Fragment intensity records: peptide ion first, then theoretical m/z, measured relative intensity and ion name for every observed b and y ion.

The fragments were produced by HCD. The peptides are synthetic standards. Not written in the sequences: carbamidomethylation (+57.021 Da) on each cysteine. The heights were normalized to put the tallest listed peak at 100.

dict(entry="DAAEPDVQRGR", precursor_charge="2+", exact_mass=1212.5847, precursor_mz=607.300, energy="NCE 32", Mz=[175.119,187.071,232.140,258.108,308.188,387.151,414.228,478.749,514.268,549.786,615.369,827.448], ab=[3,25,4,24,42,8,86,6,7,100,8,22], assignment=["y1","b2","y2","b3","y5^2","b4","y7^2","y8^2","y9^2","y10^2","y5","y7"])

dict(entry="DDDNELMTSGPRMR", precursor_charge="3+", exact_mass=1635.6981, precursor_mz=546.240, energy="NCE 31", Mz=[175.119,231.061,308.671,346.088,402.711,460.131,468.231,524.773,589.174,589.294,646.316,703.367,703.829,761.343,804.414], ab=[13,30,3,9,29,4,92,100,8,48,48,2,61,6,2], assignment=["y1","b2","y5^2","b3","y7^2","b4","y8^2","y9^2","b5","y10^2","y11^2","y6","y12^2","y13^2","y7"])

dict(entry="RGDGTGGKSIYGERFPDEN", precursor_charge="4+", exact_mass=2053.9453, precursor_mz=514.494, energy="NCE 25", Mz=[133.061,244.117,262.103,329.157,365.186,377.130,386.178,408.702,465.244,474.183,478.908,487.226,527.930,544.247,546.775,560.281,575.286,598.624,601.269,621.251,639.807,641.638,717.858,729.364,777.353,784.871,791.392,816.396,897.432,906.395,963.417], ab=[52,1,2,2,2,1,2,5,19,2,17,2,29,1,4,2,2,71,4,1,1,100,1,3,1,1,1,1,1,1,1], assignment=["y1","b5^2","y2","b3","b8^2","y3","b4","b9^2","b10^2","y4","b14^3","b5","b15^3","b6","b11^2","b16^3","b12^2","b17^3","b7","y5","b13^2","b18^3","b14^2","b8","y6","y14^2","b15^2","b9","b17^2","y7","y8"])

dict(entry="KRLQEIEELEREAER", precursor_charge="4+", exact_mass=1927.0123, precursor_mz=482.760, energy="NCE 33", Mz=[175.119,176.120,199.647,263.677,285.203,301.495,304.162,328.198,330.675,375.199,384.740,395.196,398.287,425.218,449.261,451.738,504.241,513.783,516.259,526.346,548.613,580.781,585.307,600.646,637.323,655.389,701.844,765.873,768.473], ab=[16,1,2,1,1,1,2,5,7,4,3,6,1,1,1,21,3,1,37,3,1,100,1,10,29,8,13,1,1], assignment=["y1","b4^3","b3^2","b4^2","b2","y7^3","y2","b5^2","y5^2","y3","b6^2","y6^2","b3","y10^3","b7^2","y7^2","y4","b8^2","y8^2","b4","y13^3","y9^2","b14^3","y14^3","y10^2","b5","y11^2","y12^2","b6"])

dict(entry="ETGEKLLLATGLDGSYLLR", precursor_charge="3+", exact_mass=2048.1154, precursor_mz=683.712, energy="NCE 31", Mz=[175.119,231.098,288.119,288.203,401.287,442.758,468.761,478.277,528.800,545.257,547.796,564.350,583.314,651.382,658.341,696.398,708.404,771.425,823.431,881.467,884.509,936.515,955.546,993.536,1056.594,1094.584,1113.615,1165.621,1278.705], ab=[14,5,1,9,9,2,2,1,1,2,3,15,1,14,5,1,68,11,100,1,9,17,8,31,2,13,8,6,1], assignment=["y1","b2","b3","y2","y3","b8^2","y8^2","b9^2","b10^2","b5","y10^2","y4","y11^2","y5","b6","y13^2","y6","b7","y7","b17^2","b8","y8","b9","y9","b10","y10","b11","y11","y12"])

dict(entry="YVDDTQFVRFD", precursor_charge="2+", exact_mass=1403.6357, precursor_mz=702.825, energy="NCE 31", Mz=[263.139,281.113,378.166,437.214,493.193,536.283,562.772,594.241,683.351,722.299,811.410,869.368,912.457,968.436,1027.484,1142.511,1241.580], ab=[18,3,7,22,3,13,1,3,23,1,18,1,31,1,23,100,12], assignment=["b2","y2","b3","y3","b4","y4","b9^2","b5","y5","b6","y6","b7","y7","b8","y8","y9","y10"])

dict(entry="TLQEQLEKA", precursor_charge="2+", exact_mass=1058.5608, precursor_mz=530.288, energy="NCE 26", Mz=[215.139,218.150,343.198,347.193,423.222,460.277,472.240,479.764,485.764,588.335,600.299,713.383,717.378,842.425,845.436,958.520], ab=[38,18,5,9,19,9,3,9,2,8,4,4,37,7,100,4], assignment=["b2","y2","b3","y3","y7^2","y4","b4","y8^2","b8^2","y5","b5","b6","y6","b7","y7","y8"])

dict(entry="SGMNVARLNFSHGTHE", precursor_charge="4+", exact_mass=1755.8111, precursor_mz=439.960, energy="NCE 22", Mz=[145.061,148.060,276.101,285.119,290.627,334.143,358.679,386.167,390.144,399.863,407.678,423.543,438.884,443.188,456.565,464.699,472.243,494.580,521.241,537.260,538.260,545.777,557.267,580.247,599.292,634.810,667.279,684.344,686.333,736.857,741.366,814.348,928.391,943.478,1090.546], ab=[18,8,2,4,7,3,1,1,1,2,3,19,1,10,18,1,1,72,1,2,82,2,100,11,2,33,6,21,1,1,44,2,1,1,1], assignment=["b2","y1","b3","y2","y5^2","y6^2","b7^2","y3","b4","y10^3","y7^2","y11^3","b12^3","y4","y12^3","y8^2","b9^2","y13^3","y9^2","b15^3","y14^3","b10^2","y15^3","y5","y10^2","y11^2","y6","y12^2","b13^2","b14^2","y13^2","y7","y8","b9","b10"])

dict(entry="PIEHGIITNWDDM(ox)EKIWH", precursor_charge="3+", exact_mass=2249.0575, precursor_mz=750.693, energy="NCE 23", Mz=[156.077,211.144,340.187,342.156,380.721,430.210,431.245,455.240,477.246,487.724,488.267,534.267,545.237,581.306,583.335,638.277,647.351,695.298,696.333,712.378,745.822,760.435,769.851,802.364,834.372,858.906,859.413,861.483,887.417,898.420,954.962,955.946,974.440,975.526,1020.468,1048.001,1077.010,1089.467,1161.605,1275.546,1276.632,1391.659], ab=[100,23,31,33,6,17,3,16,24,30,6,10,15,6,10,26,26,10,14,10,19,27,5,25,7,12,12,8,50,12,39,57,13,29,44,74,5,22,5,7,12,4], assignment=["y1","b2","b3","y2","b7^2","y6^2","b8^2","y3","b4","y7^2","b9^2","b5","y8^2","b10^2","y4","y9^2","b6","y10^2","b12^2","y5","y11^2","b7","b13^2","y12^2","b14^2","y13^2","y6","b8","y14^2","b15^2","b16^2","y15^2","y7","b9","y16^2","b17^2","y17^2","y8","b10","y9","b11","b12"])